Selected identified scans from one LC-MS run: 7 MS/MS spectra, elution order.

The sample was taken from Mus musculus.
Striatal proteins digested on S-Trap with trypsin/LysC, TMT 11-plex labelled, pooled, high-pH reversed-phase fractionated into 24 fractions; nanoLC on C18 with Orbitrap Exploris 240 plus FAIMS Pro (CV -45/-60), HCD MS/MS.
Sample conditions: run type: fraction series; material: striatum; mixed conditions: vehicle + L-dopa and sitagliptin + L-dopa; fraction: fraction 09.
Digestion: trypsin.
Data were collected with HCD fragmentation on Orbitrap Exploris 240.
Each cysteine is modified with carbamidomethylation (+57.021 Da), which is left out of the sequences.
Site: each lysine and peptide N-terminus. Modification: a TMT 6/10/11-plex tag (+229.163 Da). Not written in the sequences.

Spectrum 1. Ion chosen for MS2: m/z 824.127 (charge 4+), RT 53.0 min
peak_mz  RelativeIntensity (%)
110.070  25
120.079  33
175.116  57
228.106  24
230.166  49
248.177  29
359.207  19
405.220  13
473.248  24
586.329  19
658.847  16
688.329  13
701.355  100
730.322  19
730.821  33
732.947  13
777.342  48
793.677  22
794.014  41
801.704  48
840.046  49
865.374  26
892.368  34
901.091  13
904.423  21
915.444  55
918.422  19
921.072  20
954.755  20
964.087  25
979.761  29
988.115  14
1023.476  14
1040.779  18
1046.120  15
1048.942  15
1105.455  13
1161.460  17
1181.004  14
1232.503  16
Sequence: EGGIDVDTFQEREEARAGPDDNEEVMR
Match confidence: strong
Runners-up: none in contention
Peak assignments: 701.355 b5; 175.116 y1; 915.444 b7; 230.166 tag ion; 777.342 y6; 794.014 y20+++ iso1; 892.368 y7; 730.821 y13++ iso1; 120.079 imm. F; 473.248 b3; 793.677 y20+++; 359.207 b1; 586.329 b4; 730.322 y13++; 1161.460 y10; 1232.503 y11; 1181.004 y20-H2O++; 405.220 y3

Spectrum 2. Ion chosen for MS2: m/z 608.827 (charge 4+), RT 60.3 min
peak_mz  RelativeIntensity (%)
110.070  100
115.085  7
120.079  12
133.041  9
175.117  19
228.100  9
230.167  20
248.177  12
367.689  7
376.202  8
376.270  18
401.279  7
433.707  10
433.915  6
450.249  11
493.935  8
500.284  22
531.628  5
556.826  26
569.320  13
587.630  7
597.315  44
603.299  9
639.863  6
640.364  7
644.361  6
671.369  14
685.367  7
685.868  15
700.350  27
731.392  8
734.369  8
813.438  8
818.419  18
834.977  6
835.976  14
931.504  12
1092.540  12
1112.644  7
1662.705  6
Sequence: GRLGGTVELPCHLLPPTTER
Match confidence: strong
Runners-up: none in contention
Peak assignments: 110.070 imm. H; 700.350 y6; 556.826 b9++; 500.284 b8++; 230.167 tag ion; 175.117 y1; 133.041 imm. C(cam); 603.299 y5; 813.438 y7; 685.367 b11++; 1112.644 b9

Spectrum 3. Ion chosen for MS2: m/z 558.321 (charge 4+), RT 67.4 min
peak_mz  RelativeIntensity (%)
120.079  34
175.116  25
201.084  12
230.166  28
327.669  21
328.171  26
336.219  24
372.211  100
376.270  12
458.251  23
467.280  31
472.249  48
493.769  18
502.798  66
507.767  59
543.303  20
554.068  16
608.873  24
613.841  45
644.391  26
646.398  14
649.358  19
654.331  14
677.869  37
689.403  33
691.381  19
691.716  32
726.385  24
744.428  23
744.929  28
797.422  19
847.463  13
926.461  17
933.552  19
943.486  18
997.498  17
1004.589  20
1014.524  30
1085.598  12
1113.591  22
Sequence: LREDAEAVLAGAVSSKR
Match confidence: very strong
Runners-up: none in contention
Peak assignments: 372.211 b4++; 502.798 y8++; 507.767 b7++; 472.249 b6++; 613.841 b9++; 677.869 b11++; 689.403 y4-NH3; 467.280 y7++; 1014.524 b7; 230.166 tag ion; 744.929 y13++ iso1; 644.391 y11++; 175.116 y1; 608.873 y10++; 726.385 b4-NH3; 744.428 y13++; 1113.591 b8; 1004.589 y8; 933.552 y7; 797.422 b5-NH3; 649.358 b10++; 943.486 b6; 997.498 b7-NH3; 926.461 b6-NH3; 554.068 precursor-NH3++++; 1085.598 a8; 201.084 int(AE)

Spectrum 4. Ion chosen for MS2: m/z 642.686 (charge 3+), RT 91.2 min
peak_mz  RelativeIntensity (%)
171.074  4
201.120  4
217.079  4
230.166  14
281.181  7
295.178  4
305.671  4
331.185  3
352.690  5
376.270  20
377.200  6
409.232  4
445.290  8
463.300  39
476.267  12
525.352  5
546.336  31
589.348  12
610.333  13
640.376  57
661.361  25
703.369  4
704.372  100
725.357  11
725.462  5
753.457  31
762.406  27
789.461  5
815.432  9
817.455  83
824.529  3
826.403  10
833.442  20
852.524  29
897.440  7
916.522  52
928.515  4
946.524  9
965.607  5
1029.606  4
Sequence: M[+15.9949]VIDIVLATDM[+15.9949]SK
Match confidence: very strong
Runners-up: none in contention
Peak assignments: 704.372 b4; 817.455 b5; 640.376 b4-CH4SO; 916.522 b6; 463.300 y2; 546.336 y3-CH4SO; 753.457 b5-CH4SO; 852.524 b6-CH4SO; 762.406 y5-CH4SO; 661.361 y4-CH4SO; 833.442 y6-CH4SO; 376.270 y1; 230.166 tag ion; 610.333 y3; 476.267 b2; 589.348 b3; 725.357 y4; 826.403 y5; 946.524 y7-CH4SO; 445.290 y2-H2O; 897.440 y6; 377.200 b1; 789.461 a5; 525.352 b3-CH4SO; 965.607 b7-CH4SO; 217.079 int(TD); 1029.606 b7; 305.671 y3++

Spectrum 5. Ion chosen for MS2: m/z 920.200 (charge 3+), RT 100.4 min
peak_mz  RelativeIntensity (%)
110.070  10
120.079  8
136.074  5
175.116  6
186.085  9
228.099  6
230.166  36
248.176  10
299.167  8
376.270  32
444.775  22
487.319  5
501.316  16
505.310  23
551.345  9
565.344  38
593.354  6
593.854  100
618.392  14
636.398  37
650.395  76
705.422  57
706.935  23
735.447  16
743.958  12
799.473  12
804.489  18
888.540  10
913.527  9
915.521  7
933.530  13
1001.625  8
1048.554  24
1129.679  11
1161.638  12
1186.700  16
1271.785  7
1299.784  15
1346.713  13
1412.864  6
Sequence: AKTELQGLIGQLDEVSLEK
Match confidence: very strong
Runners-up: none in contention
Peak assignments: 593.854 b7++; 650.395 b8++; 705.422 y4; 565.344 b6++; 230.166 tag ion; 376.270 y1; 1048.554 y7; 505.310 y2; 706.935 b9++; 444.775 b4++; 804.489 y5; 735.447 b10++; 1186.700 b7; 501.316 b5++; 1299.784 b8; 618.392 y3; 933.530 y6; 1346.713 y10; 799.473 b11++; 1161.638 y8; 1129.679 b6; 888.540 b4; 186.085 int(QG); 913.527 b13++; 299.167 int(LQG); 1001.625 b5; 915.521 y6-H2O; 1271.785 a8; 1412.864 b9

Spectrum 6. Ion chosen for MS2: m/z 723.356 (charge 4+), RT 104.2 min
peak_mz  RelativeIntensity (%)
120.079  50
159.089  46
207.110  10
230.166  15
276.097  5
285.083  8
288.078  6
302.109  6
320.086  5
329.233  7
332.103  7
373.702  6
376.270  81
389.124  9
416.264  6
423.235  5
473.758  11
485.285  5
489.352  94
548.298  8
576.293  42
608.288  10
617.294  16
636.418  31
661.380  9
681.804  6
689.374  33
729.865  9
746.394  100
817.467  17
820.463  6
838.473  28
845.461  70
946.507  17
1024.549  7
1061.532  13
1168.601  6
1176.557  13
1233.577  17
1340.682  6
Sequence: VSCLGVTDDGM[+15.9949]AVATGSWDSFLK
Match confidence: very strong
Runners-up: none in contention
Peak assignments: 746.394 b5; 489.352 y2; 376.270 y1; 845.461 b6; 120.079 imm. F; 159.089 imm. W; 576.293 b3; 689.374 b4; 636.418 y3; 838.473 y5; 946.507 b7; 1233.577 b10; 817.467 a6; 230.166 tag ion; 1176.557 b9; 1061.532 b8; 661.380 a4; 389.124 int(TDDG); 548.298 a3; 332.103 int(TDD); 329.233 b1; 1024.549 y6; 1168.601 y8; 820.463 y5-H2O; 302.109 int(WD); 1340.682 y10; 288.078 int(DDG); 416.264 b2; 276.097 int(GM[+15.9949]A); 320.086 int(DGM[+15.9949])

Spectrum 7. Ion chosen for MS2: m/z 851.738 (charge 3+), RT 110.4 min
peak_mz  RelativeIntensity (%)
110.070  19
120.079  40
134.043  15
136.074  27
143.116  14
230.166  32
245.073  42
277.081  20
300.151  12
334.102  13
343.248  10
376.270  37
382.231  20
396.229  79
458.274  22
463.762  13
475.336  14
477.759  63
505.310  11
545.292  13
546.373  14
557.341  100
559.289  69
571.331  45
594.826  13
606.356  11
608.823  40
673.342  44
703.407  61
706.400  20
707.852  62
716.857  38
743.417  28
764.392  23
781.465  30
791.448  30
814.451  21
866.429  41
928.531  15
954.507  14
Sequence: DLVPHYYVESIADLM[+15.9949]EGLED
Match confidence: very strong
Runners-up: none in contention
Peak assignments: 557.341 b3; 396.229 b5++; 559.289 b7++; 477.759 b6++; 707.852 b10-H2O++; 673.342 b9++; 245.073 y2-H2O; 866.429 b13++; 608.823 b8++; 716.857 b10++; 230.166 tag ion; 791.448 b5; 136.074 imm. Y; 764.392 b11-H2O++; 458.274 b2; 277.081 int(M[+15.9949]E); 110.070 imm. H; 134.043 y1; 954.507 b6; 334.102 int(M[+15.9949]EG); 300.151 int(IAD)